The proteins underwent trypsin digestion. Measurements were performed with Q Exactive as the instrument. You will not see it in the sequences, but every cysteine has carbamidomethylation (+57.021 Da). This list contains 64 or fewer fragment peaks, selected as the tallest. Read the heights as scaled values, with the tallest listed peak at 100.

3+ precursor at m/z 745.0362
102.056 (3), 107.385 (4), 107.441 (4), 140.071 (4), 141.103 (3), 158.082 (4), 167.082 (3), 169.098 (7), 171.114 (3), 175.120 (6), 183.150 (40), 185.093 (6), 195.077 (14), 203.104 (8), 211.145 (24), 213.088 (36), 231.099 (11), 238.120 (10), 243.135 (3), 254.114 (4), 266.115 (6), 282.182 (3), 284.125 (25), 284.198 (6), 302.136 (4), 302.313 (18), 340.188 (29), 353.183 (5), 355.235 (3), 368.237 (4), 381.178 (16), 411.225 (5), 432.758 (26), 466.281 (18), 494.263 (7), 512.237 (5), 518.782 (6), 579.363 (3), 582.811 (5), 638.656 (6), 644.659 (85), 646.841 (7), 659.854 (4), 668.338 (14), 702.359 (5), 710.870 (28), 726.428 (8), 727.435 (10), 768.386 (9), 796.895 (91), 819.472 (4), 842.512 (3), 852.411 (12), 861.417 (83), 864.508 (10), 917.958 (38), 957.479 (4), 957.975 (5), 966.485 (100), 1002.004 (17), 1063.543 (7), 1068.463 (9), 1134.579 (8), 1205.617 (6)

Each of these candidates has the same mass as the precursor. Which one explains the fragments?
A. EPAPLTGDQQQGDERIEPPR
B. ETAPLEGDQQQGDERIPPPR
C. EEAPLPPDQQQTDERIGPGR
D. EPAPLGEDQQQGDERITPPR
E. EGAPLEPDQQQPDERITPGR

Choice B (ETAPLEGDQQQGDERIPPPR). The matched b and y ions number 1 for A, 18 for B, 1 for C, 1 for D and 1 for E.

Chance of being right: 99%
Assigned peaks: 966.485 = y17^2, 796.895 = y14^2, 644.659 = y17^3, 861.417 = y15^2, 183.150 = PL-CO internal, 917.958 = y16^2, 213.088 = b2-H2O, 340.188 = PLE internal, 710.870 = y12^2, 432.758 = y7^2, 284.125 = b3-H2O, 211.145 = PL internal, 466.281 = y4, 1002.004 = y18^2, 381.178 = b4-H2O, 668.338 = y18^3, 852.411 = y15-H2O^2, 231.099 = b2, 864.508 = y7, 768.386 = y13^2, 203.104 = a2, 169.098 = AP internal, 494.263 = b5-H2O, 646.841 = y11^2, 175.120 = y1, 518.782 = y9^2, 957.975 = y17-NH3^2, 582.811 = y10^2, 702.359 = y12-NH3^2, 512.237 = PLEGD internal, 411.225 = APLE internal, 302.136 = b3, 368.237 = y6^2, 957.479 = y17-H2O^2, 282.182 = APL internal, 243.135 = LE internal, 141.103 = AP-CO internal, 102.056 = a1, 579.363 = y5